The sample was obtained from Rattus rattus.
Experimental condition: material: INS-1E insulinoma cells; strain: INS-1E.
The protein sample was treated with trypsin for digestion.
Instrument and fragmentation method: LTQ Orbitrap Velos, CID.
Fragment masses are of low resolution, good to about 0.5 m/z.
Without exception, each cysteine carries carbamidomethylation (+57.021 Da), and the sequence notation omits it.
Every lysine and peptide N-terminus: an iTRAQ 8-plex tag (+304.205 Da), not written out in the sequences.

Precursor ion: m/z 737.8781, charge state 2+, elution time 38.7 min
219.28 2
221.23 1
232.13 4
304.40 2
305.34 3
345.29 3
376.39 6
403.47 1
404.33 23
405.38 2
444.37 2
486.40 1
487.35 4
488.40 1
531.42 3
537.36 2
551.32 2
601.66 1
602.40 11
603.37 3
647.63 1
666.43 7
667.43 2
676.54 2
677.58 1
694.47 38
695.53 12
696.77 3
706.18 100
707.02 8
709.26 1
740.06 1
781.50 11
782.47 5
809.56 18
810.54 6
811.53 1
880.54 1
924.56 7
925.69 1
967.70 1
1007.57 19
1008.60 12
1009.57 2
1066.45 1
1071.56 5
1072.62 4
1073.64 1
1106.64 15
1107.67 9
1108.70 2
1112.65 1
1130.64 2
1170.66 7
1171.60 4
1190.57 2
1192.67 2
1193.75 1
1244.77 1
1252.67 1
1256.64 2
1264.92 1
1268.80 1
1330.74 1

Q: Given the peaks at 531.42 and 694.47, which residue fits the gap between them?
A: The residue matching the gap of 163.05 is tyrosine (Y), residue mass 163.06.

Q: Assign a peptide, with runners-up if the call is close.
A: VM(ox)DDYSVIGR (0.99)

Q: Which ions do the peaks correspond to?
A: 232.13 = y2, 345.29 = y3, 444.37 = y4, 531.42 = y5, 694.47 = y6, 809.56 = y7, 924.56 = y8, 1071.56 = y9, 404.33 = b1, 551.32 = b2, 666.43 = b3, 781.50 = b4, 1130.64 = b7, 376.39 = a1, 667.43 = b3 isotope, 695.53 = y6 isotope, 782.47 = b4 isotope, 810.54 = y7 isotope, 925.69 = y8 isotope, 1072.62 = y9 isotope